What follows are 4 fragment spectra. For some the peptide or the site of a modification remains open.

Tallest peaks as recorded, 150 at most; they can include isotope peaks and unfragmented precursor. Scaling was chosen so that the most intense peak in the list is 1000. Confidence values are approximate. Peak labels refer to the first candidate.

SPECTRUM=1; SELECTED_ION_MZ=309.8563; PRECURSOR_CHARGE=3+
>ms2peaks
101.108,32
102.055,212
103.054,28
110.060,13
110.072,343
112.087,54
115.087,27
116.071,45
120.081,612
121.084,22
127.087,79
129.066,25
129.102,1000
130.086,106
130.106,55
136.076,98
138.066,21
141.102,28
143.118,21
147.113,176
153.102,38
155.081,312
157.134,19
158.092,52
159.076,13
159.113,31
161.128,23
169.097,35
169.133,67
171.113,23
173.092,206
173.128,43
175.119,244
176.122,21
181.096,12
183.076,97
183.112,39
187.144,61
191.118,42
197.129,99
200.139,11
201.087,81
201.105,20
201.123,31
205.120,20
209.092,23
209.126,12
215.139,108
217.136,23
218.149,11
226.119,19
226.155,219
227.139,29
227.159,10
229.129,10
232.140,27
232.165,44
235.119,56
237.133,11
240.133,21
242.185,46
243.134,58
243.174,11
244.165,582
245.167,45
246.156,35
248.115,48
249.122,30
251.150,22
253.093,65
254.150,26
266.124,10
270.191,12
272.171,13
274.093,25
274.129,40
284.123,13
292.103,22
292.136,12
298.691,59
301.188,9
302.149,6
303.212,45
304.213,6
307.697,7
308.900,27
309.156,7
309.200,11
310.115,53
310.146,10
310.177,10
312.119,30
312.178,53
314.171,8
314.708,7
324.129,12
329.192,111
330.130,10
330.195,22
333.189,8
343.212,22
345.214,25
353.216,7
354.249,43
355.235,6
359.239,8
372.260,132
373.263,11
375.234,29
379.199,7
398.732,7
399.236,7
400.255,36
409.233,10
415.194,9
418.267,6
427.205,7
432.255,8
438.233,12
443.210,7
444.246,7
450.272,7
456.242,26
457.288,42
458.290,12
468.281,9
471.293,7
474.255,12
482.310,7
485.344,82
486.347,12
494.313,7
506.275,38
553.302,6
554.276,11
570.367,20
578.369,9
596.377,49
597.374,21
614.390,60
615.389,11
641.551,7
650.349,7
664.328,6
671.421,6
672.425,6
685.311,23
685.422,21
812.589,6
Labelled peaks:
147.113: y1
244.165: y2
372.260: y3
485.344: y4
243.174: y4(2+)
614.390: y5
307.697: y5(2+)
685.422: y6
343.212: y6(2+)
243.134: b2
314.171: b3
443.210: b4
129.102: y1-H2O
130.086: y1-NH3
226.155: y2-H2O
227.139: y2-NH3
354.249: y3-H2O
355.235: y3-NH3
596.377: y5-H2O
298.691: y5-H2O(2+)
398.732: y7-H2O(2+)
215.139: a2
312.119: internal EAE-H2O
330.130: internal EAE
468.281: internal EIKP
101.108: imm. K
102.055: imm. E
130.106: y1-H2O 13C
227.159: y2-H2O 13C
245.167: y2 13C
373.263: y3 13C
399.236: y7-H2O(2+) 13C
486.347: y4 13C
615.389: y5 13C
Putative peptide: LEAEIKPK
Assignment confidence: 99%
Order not shown by the fragments: L1-E2

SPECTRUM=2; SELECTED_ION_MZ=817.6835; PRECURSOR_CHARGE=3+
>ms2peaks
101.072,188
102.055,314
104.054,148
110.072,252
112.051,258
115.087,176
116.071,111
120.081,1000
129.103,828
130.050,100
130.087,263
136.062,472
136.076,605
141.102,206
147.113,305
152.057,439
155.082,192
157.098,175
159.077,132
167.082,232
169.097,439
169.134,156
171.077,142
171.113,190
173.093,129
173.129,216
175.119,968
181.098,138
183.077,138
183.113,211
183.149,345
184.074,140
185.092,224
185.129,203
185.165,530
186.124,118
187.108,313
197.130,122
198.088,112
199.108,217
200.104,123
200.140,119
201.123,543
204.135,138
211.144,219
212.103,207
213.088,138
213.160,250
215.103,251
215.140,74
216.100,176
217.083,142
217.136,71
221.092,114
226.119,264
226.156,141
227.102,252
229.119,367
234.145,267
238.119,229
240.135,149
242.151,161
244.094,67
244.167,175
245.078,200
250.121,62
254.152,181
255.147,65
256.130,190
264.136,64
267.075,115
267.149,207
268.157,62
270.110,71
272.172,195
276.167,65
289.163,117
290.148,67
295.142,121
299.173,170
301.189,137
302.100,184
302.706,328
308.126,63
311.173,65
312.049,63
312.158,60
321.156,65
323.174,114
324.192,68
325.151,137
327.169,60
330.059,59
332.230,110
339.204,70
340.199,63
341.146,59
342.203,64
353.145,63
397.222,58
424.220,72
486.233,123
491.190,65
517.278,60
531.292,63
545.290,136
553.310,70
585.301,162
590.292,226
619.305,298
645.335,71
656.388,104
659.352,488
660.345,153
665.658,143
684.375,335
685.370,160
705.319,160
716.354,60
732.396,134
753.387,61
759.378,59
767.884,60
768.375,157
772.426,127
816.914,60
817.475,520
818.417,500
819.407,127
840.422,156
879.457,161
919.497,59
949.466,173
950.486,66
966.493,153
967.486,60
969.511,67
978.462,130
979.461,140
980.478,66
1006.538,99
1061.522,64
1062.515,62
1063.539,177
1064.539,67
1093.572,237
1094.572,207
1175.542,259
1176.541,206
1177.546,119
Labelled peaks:
175.119: y1
290.148: y2
619.305: y5
732.396: y6
879.457: y7
966.493: y8
1063.539: y9
486.233: b4
585.301: b5
684.375: b6
949.466: y8-NH3
753.387: b7-H2O
840.422: b8-H3PO4
102.055: imm. E
120.081: imm. F
1064.539: y9 13C
Putative peptide: AREEVVSS[Phospho]PDGT[Phospho]PSFISIEDR
Assignment confidence: 60%
Other possibilities: AREEVVS[Phospho]SPDGT[Phospho]PSFISIEDR (35%); AREEVVS[Phospho]S[Phospho]PDGTPSFISIEDR (5%)
The site of the modification is ambiguous.

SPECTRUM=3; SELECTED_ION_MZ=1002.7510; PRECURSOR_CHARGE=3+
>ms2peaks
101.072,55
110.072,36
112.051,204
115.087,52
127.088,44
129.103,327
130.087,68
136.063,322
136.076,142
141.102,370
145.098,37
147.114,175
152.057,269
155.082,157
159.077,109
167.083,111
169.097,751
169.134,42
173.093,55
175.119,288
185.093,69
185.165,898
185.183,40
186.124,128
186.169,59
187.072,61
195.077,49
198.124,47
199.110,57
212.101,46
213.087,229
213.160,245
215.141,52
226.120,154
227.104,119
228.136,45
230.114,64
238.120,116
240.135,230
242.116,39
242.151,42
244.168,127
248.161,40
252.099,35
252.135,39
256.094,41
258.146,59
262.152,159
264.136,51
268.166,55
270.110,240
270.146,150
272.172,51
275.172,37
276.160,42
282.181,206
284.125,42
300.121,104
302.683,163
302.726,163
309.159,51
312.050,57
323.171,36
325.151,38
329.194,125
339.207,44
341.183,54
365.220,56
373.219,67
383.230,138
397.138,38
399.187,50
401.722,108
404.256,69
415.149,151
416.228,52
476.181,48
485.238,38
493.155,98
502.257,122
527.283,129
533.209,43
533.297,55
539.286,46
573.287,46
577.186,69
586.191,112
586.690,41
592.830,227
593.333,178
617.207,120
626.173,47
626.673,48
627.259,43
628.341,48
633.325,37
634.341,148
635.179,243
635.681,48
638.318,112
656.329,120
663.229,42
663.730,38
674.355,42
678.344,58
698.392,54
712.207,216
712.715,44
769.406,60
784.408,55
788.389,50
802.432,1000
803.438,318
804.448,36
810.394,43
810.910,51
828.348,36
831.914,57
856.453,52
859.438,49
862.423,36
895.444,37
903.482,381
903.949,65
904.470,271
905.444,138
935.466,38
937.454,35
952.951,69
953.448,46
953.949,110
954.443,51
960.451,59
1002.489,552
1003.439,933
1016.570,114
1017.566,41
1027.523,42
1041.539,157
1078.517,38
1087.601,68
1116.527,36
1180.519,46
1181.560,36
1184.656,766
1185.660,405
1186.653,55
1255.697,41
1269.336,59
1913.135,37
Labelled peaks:
147.114: y1
276.160: y2
404.256: y3
533.297: y4
634.341: y5
802.432: y7
401.722: y7(2+)
903.482: y8
1016.570: y9
1087.601: y10
1184.656: y11
592.830: y11(2+)
1255.697: y12
628.341: y12(2+)
213.160: b2
129.103: y1-H2O
130.087: y1-NH3
258.146: y2-H2O
309.159: y5-NH3(2+)
185.165: a2
240.135: internal APA
252.135: internal TAP-H2O
270.146: internal TAP
282.181: internal PAL
341.183: internal ATAP
383.230: internal PALT
399.187: internal PATE
527.283: internal PATEK
656.329: internal PATEKE
186.169: a2 13C
593.333: y11(2+) 13C
803.438: y7 13C
804.448: y7 13C2
1017.566: y9 13C
1185.660: y11 13C
1186.653: y11 13C2
Putative peptide: LVPDS[Phospho]DS[Phospho]DSDSDADATAPALTPATEKEK
Assignment confidence: 15%
Other possibilities: LVPDSDS[Phospho]DS[Phospho]DSDADATAPALTPATEKEK (15%); LVPDS[Phospho]DSDS[Phospho]DSDADATAPALTPATEKEK (10%); LVPDSDS[Phospho]DSDS[Phospho]DADATAPALTPATEKEK (10%)
The site of the modification is ambiguous.

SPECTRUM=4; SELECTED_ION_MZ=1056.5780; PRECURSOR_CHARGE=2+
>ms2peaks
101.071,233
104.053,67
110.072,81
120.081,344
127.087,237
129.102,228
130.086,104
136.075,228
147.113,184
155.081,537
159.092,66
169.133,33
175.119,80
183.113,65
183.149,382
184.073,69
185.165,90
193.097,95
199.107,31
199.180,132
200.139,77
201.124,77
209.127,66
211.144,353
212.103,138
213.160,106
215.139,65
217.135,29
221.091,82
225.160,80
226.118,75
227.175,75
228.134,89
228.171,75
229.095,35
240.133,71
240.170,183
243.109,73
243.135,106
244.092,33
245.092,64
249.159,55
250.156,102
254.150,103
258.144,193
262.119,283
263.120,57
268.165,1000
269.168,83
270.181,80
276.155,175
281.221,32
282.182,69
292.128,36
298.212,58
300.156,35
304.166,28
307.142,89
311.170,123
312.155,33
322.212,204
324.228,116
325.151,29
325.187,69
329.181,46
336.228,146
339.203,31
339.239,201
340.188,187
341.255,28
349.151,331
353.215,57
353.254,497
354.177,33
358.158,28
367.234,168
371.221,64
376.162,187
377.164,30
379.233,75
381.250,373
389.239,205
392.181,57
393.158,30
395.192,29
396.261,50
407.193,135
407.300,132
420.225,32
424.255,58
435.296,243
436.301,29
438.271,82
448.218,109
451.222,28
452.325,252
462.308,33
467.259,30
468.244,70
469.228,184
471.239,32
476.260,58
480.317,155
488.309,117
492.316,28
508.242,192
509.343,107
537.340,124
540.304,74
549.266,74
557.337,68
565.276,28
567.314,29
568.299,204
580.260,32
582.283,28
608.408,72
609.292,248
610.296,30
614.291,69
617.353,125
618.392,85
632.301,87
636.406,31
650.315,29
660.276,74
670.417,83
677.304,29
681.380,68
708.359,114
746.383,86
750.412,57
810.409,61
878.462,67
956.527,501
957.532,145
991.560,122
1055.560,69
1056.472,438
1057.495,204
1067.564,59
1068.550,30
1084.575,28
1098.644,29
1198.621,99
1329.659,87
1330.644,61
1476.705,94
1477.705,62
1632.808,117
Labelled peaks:
147.113: y1
276.155: y2
389.239: y3
488.309: y4
617.353: y5
746.383: y6
956.527: y8
1084.575: y9
1198.621: y10
1329.659: y11
1632.808: y14
155.081: b2
268.165: b3
381.250: b4
480.317: b5
537.340: b6
636.406: b7
129.102: y1-H2O
130.086: y1-NH3
258.144: y2-H2O
371.221: y3-H2O
1067.564: y9-NH3
250.156: b3-H2O
462.308: b5-H2O
618.392: b7-H2O
127.087: a2
240.170: a3
353.254: a4
452.325: a5
509.343: a6
608.408: a7
270.181: internal LVG
304.166: internal GVF
324.228: internal PLL
339.203: internal QPL
340.188: internal PLE
358.158: internal EEV
393.158: internal FMN
468.244: internal QPLE
469.228: internal PLEE
568.299: internal PLEEV
681.380: internal PLEEVL
101.071: imm. Q
104.053: imm. M
120.081: imm. F
269.168: b3 13C
957.532: y8 13C
Putative peptide: GPLLVGVFMNQPLEEVLEK
Assignment confidence: 99%
Order not shown by the fragments: G1-P2, P12-L13

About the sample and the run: The sample comes from Neurospora crassa. The digestion used trypsin. The instrument used was Q Exactive.